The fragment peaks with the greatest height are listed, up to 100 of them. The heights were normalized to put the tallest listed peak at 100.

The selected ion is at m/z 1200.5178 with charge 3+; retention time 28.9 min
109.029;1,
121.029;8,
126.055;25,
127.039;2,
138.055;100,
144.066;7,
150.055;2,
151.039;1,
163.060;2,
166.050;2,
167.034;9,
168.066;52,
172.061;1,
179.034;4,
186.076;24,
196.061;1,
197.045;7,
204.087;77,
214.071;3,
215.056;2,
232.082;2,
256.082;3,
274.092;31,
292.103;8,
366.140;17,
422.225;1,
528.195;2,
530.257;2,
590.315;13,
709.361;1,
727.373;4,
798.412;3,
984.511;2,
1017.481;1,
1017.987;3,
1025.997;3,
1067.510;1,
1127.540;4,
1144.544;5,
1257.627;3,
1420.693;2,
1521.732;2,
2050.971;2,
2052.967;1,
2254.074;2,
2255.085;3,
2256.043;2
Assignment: SSLN[Glycan:HexNAc3Hex4NeuAc1]QTYIC[Carbamidomethyl]SVAHPASSTK
Reliability: 90%
Modifications: an N-glycan of composition HexNAc3Hex4NeuAc1 on N4 and carbamidomethylation on C9 | Elemental formula: C145H235N29O74S | Intensity explained: 82% | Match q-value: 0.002 | Species: Equus caballus | Neutral mass: 3598.532 Da
Identified fragments: 422.225 -> y4, 590.315 -> y6, 727.373 -> y7, 798.412 -> y8, 984.511 -> y10, 1144.544 -> y11, 1257.627 -> y12, 1420.693 -> y13, 1521.732 -> y14, 530.257 -> b5, 709.361 -> y7-H2O, 138.055 -> oxonium HexNAc fragment, 144.066 -> oxonium HexNAc fragment, 168.066 -> oxonium HexNAc-2H2O, 186.076 -> oxonium HexNAc-H2O, 204.087 -> oxonium HexNAc, 274.092 -> oxonium NeuAc-H2O, 292.103 -> oxonium NeuAc, 366.140 -> oxonium HexHexNAc, 528.195 -> oxonium Hex2HexNAc, 1025.997 -> Y0++, 1127.540 -> Y1++, 2050.971 -> Y0, 2254.074 -> Y1, 2255.085 -> Y1 iso1

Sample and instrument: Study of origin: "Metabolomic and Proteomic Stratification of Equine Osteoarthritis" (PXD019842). In terms of species, the sample is from Equus caballus. Sample details: material: synovial fluid; extract: native (no depletion). The digest was prepared with trypsin. Instrument used: Q Exactive.